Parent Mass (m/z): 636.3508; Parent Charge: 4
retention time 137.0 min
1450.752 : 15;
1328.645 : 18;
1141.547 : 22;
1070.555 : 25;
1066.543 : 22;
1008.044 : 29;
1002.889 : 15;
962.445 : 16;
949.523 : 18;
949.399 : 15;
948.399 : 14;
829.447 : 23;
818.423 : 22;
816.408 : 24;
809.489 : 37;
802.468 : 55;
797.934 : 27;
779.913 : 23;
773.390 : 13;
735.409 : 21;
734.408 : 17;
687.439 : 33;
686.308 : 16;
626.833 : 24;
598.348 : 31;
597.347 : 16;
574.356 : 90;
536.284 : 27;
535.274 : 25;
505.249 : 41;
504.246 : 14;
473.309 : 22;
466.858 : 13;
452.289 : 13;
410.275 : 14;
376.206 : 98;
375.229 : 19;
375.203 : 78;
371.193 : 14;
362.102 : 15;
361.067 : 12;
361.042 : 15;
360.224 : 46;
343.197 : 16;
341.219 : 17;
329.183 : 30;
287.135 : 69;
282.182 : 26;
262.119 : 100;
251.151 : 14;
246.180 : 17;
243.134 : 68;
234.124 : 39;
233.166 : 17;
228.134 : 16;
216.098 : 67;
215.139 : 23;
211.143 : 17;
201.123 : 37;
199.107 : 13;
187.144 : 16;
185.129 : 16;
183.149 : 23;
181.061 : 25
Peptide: SQALKPLAVAEKQNDFDITINVK
Certainty: 0.99
Precursor error: -2.4 ppm | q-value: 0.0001 | Protein: Small ribosomal subunit protein uS9 (rpsI, Q8KBK5) | Organism: Chlorobaculum tepidum | Measured neutral mass: 2541.374 Da
Peaks accounted for:
216.098  b2
246.180  y2
282.182  PLA internal
287.135  b3
329.183  AEK internal
343.197  y3-NH3
360.224  y3
371.193  AVAE internal
410.275  ALKP internal
452.289  PLAVA internal
473.309  y4
574.356  y5
687.439  y6
802.468  y7
809.489  b8
1008.044  y18++

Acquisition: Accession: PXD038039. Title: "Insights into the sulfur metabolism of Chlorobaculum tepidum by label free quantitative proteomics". In terms of species, the sample is from Chlorobaculum tepidum TLS. Sample details: material: whole cell lysate; time: 40 hours post incubation. Protein cleavage by trypsin. Peptide fragmentation: HCD.